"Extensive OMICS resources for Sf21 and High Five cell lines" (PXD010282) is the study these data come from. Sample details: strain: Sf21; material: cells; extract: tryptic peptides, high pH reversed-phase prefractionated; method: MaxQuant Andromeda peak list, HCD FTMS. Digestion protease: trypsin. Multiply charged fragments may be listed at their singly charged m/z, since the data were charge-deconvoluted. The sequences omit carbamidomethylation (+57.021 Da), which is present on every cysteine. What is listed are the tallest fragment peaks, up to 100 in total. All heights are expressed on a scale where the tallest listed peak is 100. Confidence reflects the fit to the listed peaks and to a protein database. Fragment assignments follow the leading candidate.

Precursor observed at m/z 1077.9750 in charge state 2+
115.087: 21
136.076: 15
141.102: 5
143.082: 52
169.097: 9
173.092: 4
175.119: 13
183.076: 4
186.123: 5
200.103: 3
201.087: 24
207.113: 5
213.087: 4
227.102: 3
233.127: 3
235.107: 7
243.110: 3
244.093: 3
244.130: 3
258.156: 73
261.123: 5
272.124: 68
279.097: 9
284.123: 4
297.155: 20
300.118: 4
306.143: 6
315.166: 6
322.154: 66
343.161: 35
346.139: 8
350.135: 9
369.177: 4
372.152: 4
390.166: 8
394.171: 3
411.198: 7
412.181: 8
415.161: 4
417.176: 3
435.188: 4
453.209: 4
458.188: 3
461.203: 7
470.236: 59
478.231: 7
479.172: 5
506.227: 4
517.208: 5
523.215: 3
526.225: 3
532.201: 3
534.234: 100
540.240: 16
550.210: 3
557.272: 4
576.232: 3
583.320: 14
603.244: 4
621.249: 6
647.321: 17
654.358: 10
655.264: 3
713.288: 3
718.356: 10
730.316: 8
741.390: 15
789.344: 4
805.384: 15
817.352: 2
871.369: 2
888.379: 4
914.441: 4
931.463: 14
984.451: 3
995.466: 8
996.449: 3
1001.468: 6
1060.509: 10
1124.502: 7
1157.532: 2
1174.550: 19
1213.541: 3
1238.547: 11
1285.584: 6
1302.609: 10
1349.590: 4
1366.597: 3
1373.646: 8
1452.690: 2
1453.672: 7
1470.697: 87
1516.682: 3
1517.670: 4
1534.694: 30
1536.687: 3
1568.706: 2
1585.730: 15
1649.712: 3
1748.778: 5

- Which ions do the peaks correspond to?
  * 534.23 = y4
* 1470.70 = y13-CH4SO
* 258.16 = y2-CH4SO
* 272.12 = b3
* 322.15 = y2
* 470.24 = y4-CH4SO
* 143.08 = b2
* 343.16 = b4
* 1534.69 = y13
* 201.09 = internal-AE
* 115.09 = a2
* 297.16 = internal-PAQ
* 1174.55 = y10-CH4SO
* 647.32 = y5
* 540.24 = internal-PAQNE
* 805.38 = y7
* 1585.73 = y14-CH4SO
* 136.08 = imm. Y
* 741.39 = y7-CH4SO
* 583.32 = y5-CH4SO
* 931.46 = y8-CH4SO
* 175.12 = y1
* 1238.55 = y10
* 1302.61 = y11-CH4SO
* 718.36 = y6
* 1060.51 = y9-CH4SO
* 654.36 = y6-CH4SO
* 350.14 = internal-AYD
* 169.10 = internal-PA
* 279.10 = internal-YD
* 1373.65 = y12-CH4SO
* 412.18 = internal-DPAQ
* 730.32 = internal-PAQNEW[Trp->Kynurenin]
* 995.47 = y8
* 478.23 = a5
* 411.20 = internal-PAQN
* 1124.50 = y9
* 235.11 = internal-AY
* 621.25 = b6
* 315.17 = a4
* 1748.78 = y15-CH4SO
* 141.10 = internal-PA-CO
* 517.21 = y4-NH3
* 207.11 = internal-AY-CO
* 435.19 = internal-AEAY
* 372.15 = internal-QNE
* 506.23 = b5
* 1517.67 = y13-NH3
* 284.12 = internal-DPA
* 183.08 = internal-AE-H2O
* 1349.59 = y11-NH3
* 603.24 = b6-H2O
* 213.09 = internal-DP
* 789.34 = b8
* 173.09 = internal-AE-CO
* 244.13 = a3
* 1516.68 = y13-H2O
* 244.09 = internal-NE
* 1649.71 = y14
* 200.10 = internal-AQ
* 1366.60 = y11
* 243.11 = internal-QN

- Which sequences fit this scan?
  1. AAEAYDPAQNEW[Trp->Kynurenin]SALPDM[Oxidation]R, probability 0.90

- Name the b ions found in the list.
  b2, b3, b4, b5, b6 and b8.